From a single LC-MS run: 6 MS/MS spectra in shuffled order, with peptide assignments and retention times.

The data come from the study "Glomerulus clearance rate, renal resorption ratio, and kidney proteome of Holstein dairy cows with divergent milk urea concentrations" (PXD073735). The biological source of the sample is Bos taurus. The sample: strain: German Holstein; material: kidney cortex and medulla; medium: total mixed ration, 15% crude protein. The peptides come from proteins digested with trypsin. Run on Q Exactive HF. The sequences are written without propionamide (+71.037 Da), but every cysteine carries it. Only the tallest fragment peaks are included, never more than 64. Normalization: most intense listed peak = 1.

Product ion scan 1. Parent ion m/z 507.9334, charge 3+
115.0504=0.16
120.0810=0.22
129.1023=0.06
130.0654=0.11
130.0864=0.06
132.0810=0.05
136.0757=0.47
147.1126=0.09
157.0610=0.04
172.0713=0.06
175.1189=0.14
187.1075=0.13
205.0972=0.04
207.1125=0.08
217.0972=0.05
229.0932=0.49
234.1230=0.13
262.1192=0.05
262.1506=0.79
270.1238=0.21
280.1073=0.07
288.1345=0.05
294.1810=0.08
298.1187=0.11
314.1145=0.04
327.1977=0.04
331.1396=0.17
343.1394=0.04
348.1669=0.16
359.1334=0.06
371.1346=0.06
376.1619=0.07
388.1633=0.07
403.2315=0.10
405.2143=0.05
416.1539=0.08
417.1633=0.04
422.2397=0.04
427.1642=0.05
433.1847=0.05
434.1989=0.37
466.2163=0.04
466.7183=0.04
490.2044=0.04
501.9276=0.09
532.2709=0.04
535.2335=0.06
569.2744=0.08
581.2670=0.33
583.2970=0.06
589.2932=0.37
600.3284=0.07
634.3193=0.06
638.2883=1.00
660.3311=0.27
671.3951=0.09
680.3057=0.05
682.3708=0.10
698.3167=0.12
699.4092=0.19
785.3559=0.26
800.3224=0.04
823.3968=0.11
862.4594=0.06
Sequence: QFRPAVYAGEVER
Estimated confidence: near certain
Alternatives: none in contention
Labelled peaks: {"immonium Y": 136.0757, "y5": 589.2932, "y6": 660.3311, "immonium F": 120.0810, "y1": 175.1189, "y7": 823.3968, "y3": 403.2315, "b6-17": 682.3708, "precursor-18(3+)": 501.9276, "b5": 600.3284, "b7": 862.4594, "b5-17": 583.2970, "internal AVYA": 405.2143, "y4": 532.2709}
Probable second peptide in the scan: GGNFGFGDSR (2+, m/z 507.22): b2 115.0504, b3 229.0932, y2 262.1506, b4 376.1619, b5 433.1847, y4 434.1989, y5 581.2670, y6 638.2883, y7 785.3559
Eluted at 34.6 min

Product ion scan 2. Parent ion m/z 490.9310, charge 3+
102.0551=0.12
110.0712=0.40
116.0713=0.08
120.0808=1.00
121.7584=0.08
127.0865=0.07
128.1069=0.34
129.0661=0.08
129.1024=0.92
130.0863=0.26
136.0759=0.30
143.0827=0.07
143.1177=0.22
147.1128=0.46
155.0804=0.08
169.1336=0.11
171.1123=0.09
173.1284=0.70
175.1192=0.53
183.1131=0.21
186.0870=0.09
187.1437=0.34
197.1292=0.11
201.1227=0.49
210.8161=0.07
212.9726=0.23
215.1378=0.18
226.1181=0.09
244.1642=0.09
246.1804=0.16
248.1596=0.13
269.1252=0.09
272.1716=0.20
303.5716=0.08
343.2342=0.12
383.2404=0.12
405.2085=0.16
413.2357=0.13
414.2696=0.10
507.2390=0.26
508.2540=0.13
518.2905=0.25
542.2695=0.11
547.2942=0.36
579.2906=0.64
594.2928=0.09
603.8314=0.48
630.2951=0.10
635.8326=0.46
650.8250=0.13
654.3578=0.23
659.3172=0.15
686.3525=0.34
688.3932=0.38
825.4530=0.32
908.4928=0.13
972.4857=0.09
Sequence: VTLGQM[+15.9949]HGLLTER
Estimated confidence: near certain
Alternatives: none in contention
Labelled peaks: {"a2": 173.1284, "y10(2+)": 579.2906, "y1": 175.1192, "b2": 201.1227, "y11-64(2+)": 603.8314, "y11(2+)": 635.8326, "immonium H": 110.0712, "y6": 688.3932, "y12(2+)": 686.3525, "y7": 825.4530, "y4": 518.2905, "y12-64(2+)": 654.3578, "b2-18": 183.1131, "y3": 405.2085, "y8-64": 908.4928, "y7(2+)": 413.2357, "immonium E": 102.0551, "y9-17(2+)": 542.2695, "y8": 972.4857}
Eluted at 34.3 min

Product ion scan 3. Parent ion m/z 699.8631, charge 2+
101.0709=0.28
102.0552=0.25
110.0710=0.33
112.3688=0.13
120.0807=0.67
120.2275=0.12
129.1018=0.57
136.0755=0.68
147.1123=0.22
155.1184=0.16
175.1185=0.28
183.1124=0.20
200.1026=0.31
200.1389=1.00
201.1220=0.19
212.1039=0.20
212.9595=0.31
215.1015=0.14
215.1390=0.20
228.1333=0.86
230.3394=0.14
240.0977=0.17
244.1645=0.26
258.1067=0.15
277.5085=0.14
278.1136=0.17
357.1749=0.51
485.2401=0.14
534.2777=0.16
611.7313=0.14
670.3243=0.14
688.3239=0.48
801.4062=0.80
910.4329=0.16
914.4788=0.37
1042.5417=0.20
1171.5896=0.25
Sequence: NLEQILNGGESPK
Estimated confidence: near certain
Alternatives: none in contention
Labelled peaks: {"a2": 200.1389, "b2": 228.1333, "y8": 801.4062, "y1-18": 129.1018, "b3": 357.1749, "y7": 688.3239, "immonium Q": 101.0709, "y2": 244.1645, "immonium E": 102.0552, "y11": 1171.5896, "y1": 147.1123, "y10": 1042.5417, "internal EQ-18": 240.0977, "internal EQ": 258.1067}
Eluted at 51.2 min

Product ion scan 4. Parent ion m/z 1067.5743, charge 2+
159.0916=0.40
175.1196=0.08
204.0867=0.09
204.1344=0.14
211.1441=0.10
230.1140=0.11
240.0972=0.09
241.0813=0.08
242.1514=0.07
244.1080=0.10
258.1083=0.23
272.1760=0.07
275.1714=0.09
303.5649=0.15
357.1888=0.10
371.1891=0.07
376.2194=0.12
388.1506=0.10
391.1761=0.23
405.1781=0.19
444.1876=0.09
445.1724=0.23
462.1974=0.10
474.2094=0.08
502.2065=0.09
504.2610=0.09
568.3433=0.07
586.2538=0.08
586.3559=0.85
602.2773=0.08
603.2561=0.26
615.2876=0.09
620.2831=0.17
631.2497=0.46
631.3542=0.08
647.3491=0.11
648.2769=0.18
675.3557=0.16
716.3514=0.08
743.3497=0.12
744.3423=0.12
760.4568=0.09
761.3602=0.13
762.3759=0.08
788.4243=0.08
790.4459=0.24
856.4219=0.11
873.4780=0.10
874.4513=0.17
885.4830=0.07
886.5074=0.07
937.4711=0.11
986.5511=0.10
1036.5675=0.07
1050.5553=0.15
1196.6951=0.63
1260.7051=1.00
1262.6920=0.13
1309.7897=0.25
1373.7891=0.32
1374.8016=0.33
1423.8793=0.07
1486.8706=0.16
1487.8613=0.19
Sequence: QEFGWILPLLM[+15.9949]GFPLTAGK
Estimated confidence: near certain
Alternatives: none in contention
Labelled peaks: {"y12": 1260.7051, "y6": 586.3559, "b5-17": 631.2497, "immonium W": 159.0916, "y13 iso1": 1374.8016, "y13": 1373.7891, "y13-64": 1309.7897, "y8": 790.4459, "b4-17": 445.1724, "b2": 258.1083, "internal FGW": 391.1761, "b3": 405.1781, "y14 iso1": 1487.8613, "b5": 648.2769, "b7": 874.4513, "a5": 620.2831, "y14": 1486.8706, "internal PLLM[+15.9949]GF": 675.3557, "y10": 1050.5553, "y2": 204.1344, "b6": 761.3602, "b6-17": 744.3423, "y4": 376.2194, "b6-18": 743.3497, "a2": 230.1140, "y9": 937.4711, "internal GW": 244.1080, "b3-17": 388.1506, "b4": 462.1974, "internal LP": 211.1441, "y9-64": 873.4780, "b2-18": 240.0972, "internal FGWI": 504.2610, "y3": 275.1714, "b4-18": 444.1876, "b2-17": 241.0813, "y6-18": 568.3433}
Eluted at 84.8 min

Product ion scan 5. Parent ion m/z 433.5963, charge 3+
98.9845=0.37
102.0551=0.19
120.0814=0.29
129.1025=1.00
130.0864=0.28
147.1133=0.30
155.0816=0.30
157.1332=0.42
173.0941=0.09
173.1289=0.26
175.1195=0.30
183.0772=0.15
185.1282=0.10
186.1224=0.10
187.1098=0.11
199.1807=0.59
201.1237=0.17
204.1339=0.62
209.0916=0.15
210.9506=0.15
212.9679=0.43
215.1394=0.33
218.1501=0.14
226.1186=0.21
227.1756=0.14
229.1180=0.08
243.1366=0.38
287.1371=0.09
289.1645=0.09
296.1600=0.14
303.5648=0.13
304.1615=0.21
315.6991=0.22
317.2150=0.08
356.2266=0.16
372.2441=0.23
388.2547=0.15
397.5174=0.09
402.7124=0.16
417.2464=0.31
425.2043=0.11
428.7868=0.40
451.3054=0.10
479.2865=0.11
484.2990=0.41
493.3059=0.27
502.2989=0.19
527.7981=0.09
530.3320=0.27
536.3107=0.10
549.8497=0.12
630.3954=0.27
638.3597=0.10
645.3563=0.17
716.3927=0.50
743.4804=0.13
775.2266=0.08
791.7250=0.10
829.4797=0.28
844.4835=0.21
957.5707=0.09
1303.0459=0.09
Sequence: EALELLKNAIGK
Estimated confidence: very likely
Alternatives: none in contention
Labelled peaks: {"y1-18": 129.1025, "y2": 204.1339, "y9-18(2+)": 484.2990, "y8(2+)": 428.7868, "y5-17(2+)": 243.1366, "y1": 147.1133, "y1-17": 130.0864, "y9(2+)": 493.3059, "y6": 630.3954, "y7(2+)": 372.2441, "y6(2+)": 315.6991, "a1": 102.0551, "y5": 502.2989, "b2-18": 183.0772, "y4": 388.2547, "b3-18": 296.1600, "y7": 743.4804, "y10(2+)": 549.8497, "b4-18": 425.2043, "y2-17": 187.1098, "y2-18": 186.1224, "a2": 173.0941, "y3": 317.2150}
Eluted at 58.2 min

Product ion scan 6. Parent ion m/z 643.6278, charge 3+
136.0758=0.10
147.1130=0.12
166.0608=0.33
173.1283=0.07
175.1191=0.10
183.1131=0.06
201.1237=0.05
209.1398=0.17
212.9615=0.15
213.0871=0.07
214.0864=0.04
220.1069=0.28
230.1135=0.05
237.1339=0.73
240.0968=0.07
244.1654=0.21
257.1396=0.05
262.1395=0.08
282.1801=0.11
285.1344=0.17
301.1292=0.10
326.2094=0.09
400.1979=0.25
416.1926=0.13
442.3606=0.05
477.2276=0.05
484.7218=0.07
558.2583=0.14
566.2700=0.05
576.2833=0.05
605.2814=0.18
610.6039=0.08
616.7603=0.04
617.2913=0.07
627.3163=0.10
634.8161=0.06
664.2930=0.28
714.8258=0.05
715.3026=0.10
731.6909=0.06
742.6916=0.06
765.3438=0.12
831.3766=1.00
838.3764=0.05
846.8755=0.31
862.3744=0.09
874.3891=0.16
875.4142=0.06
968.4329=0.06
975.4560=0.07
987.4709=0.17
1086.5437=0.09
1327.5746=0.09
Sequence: VHYTTPDFHPEGAGACR
Estimated confidence: near certain
Alternatives: none in contention
Labelled peaks: {"y8": 831.3766, "b2": 237.1339, "y15(2+)": 846.8755, "y12(2+)": 664.2930, "b3": 400.1979, "y6": 605.2814, "internal FH": 285.1344, "a2": 209.1398, "y10(2+)": 558.2583, "y8(2+)": 416.1926, "y14(2+)": 765.3438, "immonium Y": 136.0758, "y1": 175.1191, "internal HY": 301.1292, "y12": 1327.5746, "y16(3+)": 610.6039, "y9(2+)": 484.7218, "internal PD": 213.0871, "y9": 968.4329, "y13(2+)": 714.8258, "y4": 477.2276, "internal FH-28": 257.1396}
Eluted at 31.4 min